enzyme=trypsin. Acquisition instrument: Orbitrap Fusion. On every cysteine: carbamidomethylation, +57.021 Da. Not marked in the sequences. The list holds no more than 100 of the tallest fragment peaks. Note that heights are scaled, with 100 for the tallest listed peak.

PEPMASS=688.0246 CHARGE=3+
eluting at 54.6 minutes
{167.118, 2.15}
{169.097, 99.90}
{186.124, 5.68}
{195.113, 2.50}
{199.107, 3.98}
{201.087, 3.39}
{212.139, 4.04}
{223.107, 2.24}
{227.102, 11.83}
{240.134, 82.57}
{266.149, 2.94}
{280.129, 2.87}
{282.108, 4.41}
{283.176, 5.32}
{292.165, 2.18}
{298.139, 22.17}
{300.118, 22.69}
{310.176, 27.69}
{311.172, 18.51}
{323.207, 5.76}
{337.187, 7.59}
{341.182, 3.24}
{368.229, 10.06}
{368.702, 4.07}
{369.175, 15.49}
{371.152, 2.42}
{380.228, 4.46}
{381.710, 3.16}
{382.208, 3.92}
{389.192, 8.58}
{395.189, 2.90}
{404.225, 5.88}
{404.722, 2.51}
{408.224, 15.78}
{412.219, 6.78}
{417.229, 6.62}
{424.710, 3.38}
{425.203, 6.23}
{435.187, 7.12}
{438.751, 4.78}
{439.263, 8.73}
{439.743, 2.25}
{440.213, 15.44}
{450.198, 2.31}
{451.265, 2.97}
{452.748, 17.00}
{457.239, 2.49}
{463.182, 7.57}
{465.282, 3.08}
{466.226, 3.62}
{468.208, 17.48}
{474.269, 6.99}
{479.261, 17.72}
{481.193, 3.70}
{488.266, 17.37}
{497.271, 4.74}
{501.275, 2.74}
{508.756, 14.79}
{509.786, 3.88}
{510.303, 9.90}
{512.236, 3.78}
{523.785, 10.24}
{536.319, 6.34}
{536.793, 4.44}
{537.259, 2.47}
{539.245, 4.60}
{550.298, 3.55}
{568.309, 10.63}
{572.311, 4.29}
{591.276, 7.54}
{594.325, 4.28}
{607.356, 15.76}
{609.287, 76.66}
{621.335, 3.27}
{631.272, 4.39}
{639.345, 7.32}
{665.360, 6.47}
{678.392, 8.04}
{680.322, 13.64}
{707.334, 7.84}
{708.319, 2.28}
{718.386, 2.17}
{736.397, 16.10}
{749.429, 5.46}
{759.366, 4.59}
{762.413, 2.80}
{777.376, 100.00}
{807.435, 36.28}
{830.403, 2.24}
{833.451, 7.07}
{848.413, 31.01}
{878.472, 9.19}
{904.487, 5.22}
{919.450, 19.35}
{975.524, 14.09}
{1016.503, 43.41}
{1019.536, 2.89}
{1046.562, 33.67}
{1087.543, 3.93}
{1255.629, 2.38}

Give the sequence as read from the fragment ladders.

A precursor at m/z 688.0246 with charge 3+ means a neutral mass of 2061.052 Da.

The y ions, taken from the C-terminus, build up from water plus a proton (19.018):
y2 310.176: +291.158 = tentatively K + Y, order unknown
y3 425.203: +115.027 = D
y4 512.236: +87.033 = S
y5 609.287: +97.051 = P
y6 680.322: +71.035 = A
y7 777.376: +97.054 = P
y8 848.413: +71.037 = A
y9 919.450: +71.037 = A
y10 1016.503: +97.053 = P
y11 1087.543: +71.040 = A
y13 1255.629: +168.086 = tentatively A + P, order unknown
Last y -> MH+ (whole peptide): 806.43 = unidentified residues

b series, read from the N-terminus, starting from a proton (1.007):
b2 169.097: +168.090 = tentatively A + P, order unknown
b3 298.139: +129.042 = E
b4 369.175: +71.036 = A
b5 440.213: +71.038 = A
b6 568.309: +128.096 = K
b7 665.360: +97.051 = P
b8 736.397: +71.037 = A
b9 807.435: +71.038 = A
b10 904.487: +97.052 = P
b11 975.524: +71.037 = A
b12 1046.562: +71.038 = A

That gives {168.090}EAAKPAAPAAPAAPAPSD{291.158}; these steps do not settle the rest.

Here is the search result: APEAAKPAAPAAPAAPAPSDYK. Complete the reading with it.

168.090 Da is AP, whose residues add up to 168.090.
291.158 Da is YK, whose residues add up to 291.158.
Its calculated mass is 2061.053 Da, and the precursor gives 2061.052.

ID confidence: 0.99
Fragment assignments: 310.176 [y2] | 425.203 [y3] | 512.236 [y4] | 609.287 [y5] | 680.322 [y6] | 777.376 [y7] | 389.192 [y7 2+] | 848.413 [y8] | 424.710 [y8 2+] | 919.450 [y9] | 1016.503 [y10] | 508.756 [y10 2+] | 1087.543 [y11] | 1255.629 [y13] | 169.097 [b2] | 298.139 [b3] | 369.175 [b4] | 440.213 [b5] | 568.309 [b6] | 665.360 [b7] | 736.397 [b8] | 368.702 [b8 2+] | 807.435 [b9] | 404.225 [b9 2+] | 904.487 [b10] | 452.748 [b10 2+] | 975.524 [b11] | 488.266 [b11 2+] | 1046.562 [b12] | 523.785 [b12 2+] | 572.311 [b13 2+] | 292.165 [y2-H2O] | 591.276 [y5-H2O] | 759.366 [y7-H2O] | 830.403 [y8-H2O] | 280.129 [b3-H2O] | 550.298 [b6-H2O] | 718.386 [b8-H2O] | 479.261 [b11-H2O 2+] | 341.182 [a4] | 412.219 [a5] | 199.107 [int(PE-CO)] | 201.087 [int(EA)] | 227.102 [int(PE)] | 240.134 [int(PAA)] | 266.149 [int(PAP)] | 282.108 [int(PSD-H2O)] | 300.118 [int(PSD)] | 311.172 [int(AAPA)] | 337.187 [int(PAAP)] | 368.229 [int(AAKP)] | 408.224 [int(PAAPA)] | 463.182 [int(PSDY)] | 468.208 [int(PAPSD)] | 497.271 [int(PEAAK)] | 594.325 [int(PEAAKP)] | 631.272 [int(PAPSDY)]